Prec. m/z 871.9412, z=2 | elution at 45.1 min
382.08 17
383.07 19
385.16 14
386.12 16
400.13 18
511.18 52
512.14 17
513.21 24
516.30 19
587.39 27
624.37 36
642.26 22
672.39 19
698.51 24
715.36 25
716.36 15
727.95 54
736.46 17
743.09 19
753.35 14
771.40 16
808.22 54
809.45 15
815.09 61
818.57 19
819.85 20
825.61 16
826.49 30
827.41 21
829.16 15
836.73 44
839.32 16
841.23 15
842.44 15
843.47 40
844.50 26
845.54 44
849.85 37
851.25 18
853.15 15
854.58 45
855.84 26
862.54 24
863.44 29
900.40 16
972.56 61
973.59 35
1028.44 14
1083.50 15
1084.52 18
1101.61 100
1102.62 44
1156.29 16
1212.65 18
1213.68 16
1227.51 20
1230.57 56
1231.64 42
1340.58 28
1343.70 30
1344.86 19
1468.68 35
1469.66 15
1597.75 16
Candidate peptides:
1. C(+39.99)KQLEEEQQALQKK: 75%
Annotated peaks: 1101.61: y9 | 972.56: y8 | 1230.57: y10 | 1102.62: y9 isotope | 1231.64: y10 isotope | 843.47: y7 | 973.59: y8 isotope | 1468.68: b12 | 1343.70: y11 | 826.49: y7-NH3 | 1340.58: b11 | 587.39: y5 | 844.50: y7 isotope | 715.36: y6 | 513.21: b4 | 642.26: b5 | 1227.51: b10 | 1344.86: y11 isotope | 516.30: y4 | 383.07: b3-NH3 | 672.39: y11 2+ | 1084.52: y9-NH3 | 1212.65: y10-H2O | 400.13: b3 | 736.46: y12 2+ | 382.08: b3-H2O | 771.40: b6 | 900.40: b7 | 1213.68: y10-H2O isotope | 1469.66: b12 isotope | 753.35: b6-H2O | 1028.44: b8 | 385.16: y3-H2O

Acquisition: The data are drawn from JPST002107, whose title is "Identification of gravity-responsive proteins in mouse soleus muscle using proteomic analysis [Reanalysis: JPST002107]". Sample from Mus musculus. Sample conditions: strain: C57BL/6J; material: soleus muscle; treatment: hindlimb unloading. Peptides were produced with trypsin as the protease. MS used: LTQ Orbitrap Elite. Fragment tolerance: 0.5 m/z.